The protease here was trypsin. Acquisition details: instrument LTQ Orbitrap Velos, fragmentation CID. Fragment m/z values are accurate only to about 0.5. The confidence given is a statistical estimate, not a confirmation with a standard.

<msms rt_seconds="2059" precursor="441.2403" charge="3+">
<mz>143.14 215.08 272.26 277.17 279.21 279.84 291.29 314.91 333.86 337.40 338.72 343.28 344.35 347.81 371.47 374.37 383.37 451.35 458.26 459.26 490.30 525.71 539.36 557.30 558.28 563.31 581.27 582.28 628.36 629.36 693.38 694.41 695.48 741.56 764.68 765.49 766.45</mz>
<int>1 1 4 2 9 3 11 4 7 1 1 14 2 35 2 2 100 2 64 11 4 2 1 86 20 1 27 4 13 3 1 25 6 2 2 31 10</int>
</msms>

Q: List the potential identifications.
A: [iTRAQ8plex]-EM[Oxidation]LAVDAPR
ID confidence: high
Other contenders: none in contention

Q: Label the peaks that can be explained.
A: [(272.26, "y2"), (279.21, "y5 2+"), (291.29, "b2 2+"), (314.91, "y6 2+"), (343.28, "y3"), (347.81, "b3 2+"), (371.47, "y7 2+"), (383.37, "b4 2+"), (458.26, "y4"), (459.26, "y4 13C"), (490.30, "b6 2+"), (525.71, "b7 2+"), (557.30, "y5"), (558.28, "y5 13C"), (581.27, "b2"), (582.28, "b2 13C"), (628.36, "y6"), (629.36, "y6 13C"), (694.41, "b3"), (695.48, "b3 13C"), (765.49, "b4"), (766.45, "b4 13C")]